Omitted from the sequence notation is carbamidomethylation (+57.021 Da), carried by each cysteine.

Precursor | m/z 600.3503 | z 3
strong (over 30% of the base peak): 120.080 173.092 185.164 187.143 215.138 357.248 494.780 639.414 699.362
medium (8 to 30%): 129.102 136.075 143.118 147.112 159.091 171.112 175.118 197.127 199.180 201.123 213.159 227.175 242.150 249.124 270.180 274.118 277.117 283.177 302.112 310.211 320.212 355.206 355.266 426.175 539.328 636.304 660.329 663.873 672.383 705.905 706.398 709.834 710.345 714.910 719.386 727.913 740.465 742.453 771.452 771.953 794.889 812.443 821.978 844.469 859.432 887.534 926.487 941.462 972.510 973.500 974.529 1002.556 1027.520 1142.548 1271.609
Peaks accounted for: [(147.112, "y_1 +K"), (357.248, "y_3 +PL"), (639.414, "y_6 +PGK"), (320.212, "y_6(2+)"), (740.465, "y_7 +T"), (887.534, "y_8 +F"), (1002.556, "y_9 +D"), (672.383, "y_12(2+) +GLK(carb)"), (215.138, "b_2 +LT"), (129.102, "y_1-H2O"), (663.873, "y_12-NH3(2+)"), (197.127, "b_2-H2O"), (310.211, "b_3-H2O"), (187.143, "a_2"), (283.177, "internal PGK"), (120.080, "immonium F")]
Assignment: LTIQGLK(carb)DFTPGKPLK, 0.85
Theoretical neutral mass: 1798.0353 Da
Explained intensity: 34%
Bonds covered: 8 of 15
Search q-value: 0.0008
Protein: Aconitate hydratase, mitochondrial (ACO2, Q99798)
Residues: 724-739
Protein's organism: Homo sapiens
Order taken from the database: L1-T2, I3-Q4, G5-K7, P11-K13, P14-L15

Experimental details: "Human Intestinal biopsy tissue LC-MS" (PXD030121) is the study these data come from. Taxonomy: Homo sapiens. Experimental condition: material: colon biopsy tissue; clinical group: severe ulcerative colitis; treatment: none (no infliximab history). The protease here was trypsin. Instrument and fragmentation method: Orbitrap Exploris 480, HCD.